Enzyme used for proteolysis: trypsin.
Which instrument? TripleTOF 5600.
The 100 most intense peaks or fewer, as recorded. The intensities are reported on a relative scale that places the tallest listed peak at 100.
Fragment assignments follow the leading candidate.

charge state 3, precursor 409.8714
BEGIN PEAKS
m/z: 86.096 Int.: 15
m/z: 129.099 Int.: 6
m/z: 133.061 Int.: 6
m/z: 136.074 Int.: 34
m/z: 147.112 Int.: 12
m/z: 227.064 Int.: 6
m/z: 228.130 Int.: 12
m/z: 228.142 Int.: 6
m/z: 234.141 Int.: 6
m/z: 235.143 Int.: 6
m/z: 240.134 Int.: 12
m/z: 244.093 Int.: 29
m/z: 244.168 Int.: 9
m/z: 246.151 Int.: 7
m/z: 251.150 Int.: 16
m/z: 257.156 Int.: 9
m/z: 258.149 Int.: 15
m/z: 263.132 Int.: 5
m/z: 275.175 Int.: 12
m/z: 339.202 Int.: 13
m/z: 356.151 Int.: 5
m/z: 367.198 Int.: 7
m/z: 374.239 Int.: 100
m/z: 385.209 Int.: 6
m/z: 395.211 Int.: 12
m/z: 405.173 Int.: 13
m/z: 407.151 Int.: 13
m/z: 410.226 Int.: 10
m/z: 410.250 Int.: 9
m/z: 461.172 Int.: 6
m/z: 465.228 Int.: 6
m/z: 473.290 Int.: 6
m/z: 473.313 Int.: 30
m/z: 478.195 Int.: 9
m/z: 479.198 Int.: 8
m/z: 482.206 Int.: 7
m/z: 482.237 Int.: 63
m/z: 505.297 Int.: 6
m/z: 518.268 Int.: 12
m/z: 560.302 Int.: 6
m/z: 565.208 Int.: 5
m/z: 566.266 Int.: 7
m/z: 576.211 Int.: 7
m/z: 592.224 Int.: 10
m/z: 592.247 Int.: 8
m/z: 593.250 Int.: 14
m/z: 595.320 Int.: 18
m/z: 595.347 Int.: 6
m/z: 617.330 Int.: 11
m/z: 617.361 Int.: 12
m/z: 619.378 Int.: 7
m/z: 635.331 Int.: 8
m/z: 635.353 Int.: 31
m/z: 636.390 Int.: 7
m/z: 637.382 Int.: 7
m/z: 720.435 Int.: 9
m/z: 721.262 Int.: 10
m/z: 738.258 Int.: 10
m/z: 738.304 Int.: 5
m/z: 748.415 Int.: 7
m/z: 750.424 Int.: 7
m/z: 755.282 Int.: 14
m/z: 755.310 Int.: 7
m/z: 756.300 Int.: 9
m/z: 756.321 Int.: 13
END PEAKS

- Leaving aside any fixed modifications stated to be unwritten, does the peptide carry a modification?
  No reportable modification.

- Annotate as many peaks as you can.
  136.074: immonium Y
147.112: y1
227.064: b2-NH3
244.093: b2
258.149: y2-NH3
275.175: y2
367.198: y6-NH3++
374.239: y3
407.151: b3
461.172: b4-NH3
473.313: y4
478.195: b4
592.247: b5
738.258: b6-NH3
750.424: y6
755.310: b6

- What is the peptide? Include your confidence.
  DQYANYVVQK [confident, 99%]

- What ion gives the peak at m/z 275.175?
  Ion y2 is the peak at m/z 275.175: the last 2 residues (QK), charge 1+.

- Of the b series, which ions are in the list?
  b2, b3, b4, b5 and b6.

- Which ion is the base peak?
  m/z 374.239, ion y3, the last 3 residues (VQK), charge 1+.

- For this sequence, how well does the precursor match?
  The calculated m/z comes out at 409.8717, for an error of -0.6 ppm.